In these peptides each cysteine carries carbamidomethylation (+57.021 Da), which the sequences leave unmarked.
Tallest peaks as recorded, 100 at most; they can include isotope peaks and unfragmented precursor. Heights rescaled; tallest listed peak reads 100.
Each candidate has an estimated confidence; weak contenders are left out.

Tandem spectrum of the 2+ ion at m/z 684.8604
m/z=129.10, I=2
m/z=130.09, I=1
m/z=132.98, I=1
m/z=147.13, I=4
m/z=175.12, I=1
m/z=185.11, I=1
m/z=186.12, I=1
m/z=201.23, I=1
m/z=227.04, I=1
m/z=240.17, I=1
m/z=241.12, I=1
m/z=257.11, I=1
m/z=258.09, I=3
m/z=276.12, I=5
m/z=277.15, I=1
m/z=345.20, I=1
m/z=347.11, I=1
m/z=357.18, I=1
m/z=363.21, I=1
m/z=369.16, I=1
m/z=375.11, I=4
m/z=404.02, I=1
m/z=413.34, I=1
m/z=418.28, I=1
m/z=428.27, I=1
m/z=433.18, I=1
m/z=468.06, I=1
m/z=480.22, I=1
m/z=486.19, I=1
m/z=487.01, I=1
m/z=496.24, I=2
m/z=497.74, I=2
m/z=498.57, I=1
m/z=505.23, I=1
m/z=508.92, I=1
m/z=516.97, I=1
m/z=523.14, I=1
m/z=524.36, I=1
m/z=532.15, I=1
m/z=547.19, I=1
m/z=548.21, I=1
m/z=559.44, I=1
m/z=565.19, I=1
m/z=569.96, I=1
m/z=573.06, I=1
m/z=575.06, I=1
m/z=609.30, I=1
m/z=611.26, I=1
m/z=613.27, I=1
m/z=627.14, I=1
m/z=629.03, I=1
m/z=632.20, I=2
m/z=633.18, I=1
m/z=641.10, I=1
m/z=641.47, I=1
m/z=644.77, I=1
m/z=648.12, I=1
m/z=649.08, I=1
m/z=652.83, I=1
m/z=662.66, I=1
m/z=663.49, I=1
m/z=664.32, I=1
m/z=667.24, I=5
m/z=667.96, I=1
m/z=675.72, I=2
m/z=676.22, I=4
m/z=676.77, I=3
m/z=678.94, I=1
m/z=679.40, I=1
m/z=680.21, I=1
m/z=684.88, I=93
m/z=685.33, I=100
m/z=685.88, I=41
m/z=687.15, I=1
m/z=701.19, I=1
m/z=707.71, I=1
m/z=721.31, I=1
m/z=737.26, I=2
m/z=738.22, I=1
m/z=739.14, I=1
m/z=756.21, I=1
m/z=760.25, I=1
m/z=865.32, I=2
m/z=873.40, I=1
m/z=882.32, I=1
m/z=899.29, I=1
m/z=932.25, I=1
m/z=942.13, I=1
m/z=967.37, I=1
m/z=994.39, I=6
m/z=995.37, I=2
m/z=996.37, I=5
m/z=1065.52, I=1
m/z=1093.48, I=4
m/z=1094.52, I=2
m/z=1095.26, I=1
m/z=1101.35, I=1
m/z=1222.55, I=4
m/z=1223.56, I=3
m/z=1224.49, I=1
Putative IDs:
  [Gln->pyro-Glu]-QRVELQQEVEK	0.99
Calculated mass: 1367.7045 Da
Precursor mass error: +1.3 ppm
From protein: Transcription factor MafK (Mafk, Q61827)
Protein positions: 82-92
Species: Mus musculus
Residues the ladder does not order: Q1-R2, V3-E4
Ion assignments: 147.13 -> y1; 276.12 -> y2; 375.11 -> y3; 632.20 -> y5; 760.25 -> y6; 873.40 -> y7; 1101.35 -> y9; 496.24 -> b4; 609.30 -> b5; 737.26 -> b6; 865.32 -> b7; 994.39 -> b8; 497.74 -> b8 2+; 1093.48 -> b9; 1222.55 -> b10; 129.10 -> y1-H2O; 258.09 -> y2-H2O; 486.19 -> y4-H2O; 676.22 -> precursor-H2O 2+; 676.77 -> precursor-NH3 2+; 633.18 -> y5 iso1; 738.22 -> b6 iso1; 995.37 -> b8 iso1; 1094.52 -> b9 iso1; 1223.56 -> b10 iso1

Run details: This one is from Mus musculus. The protease here was trypsin. Mass spectrometer: Orbitrap Fusion Lumos. Fragmentation method: HCD. Low-resolution MS/MS; allow 0.5 m/z on fragment masses.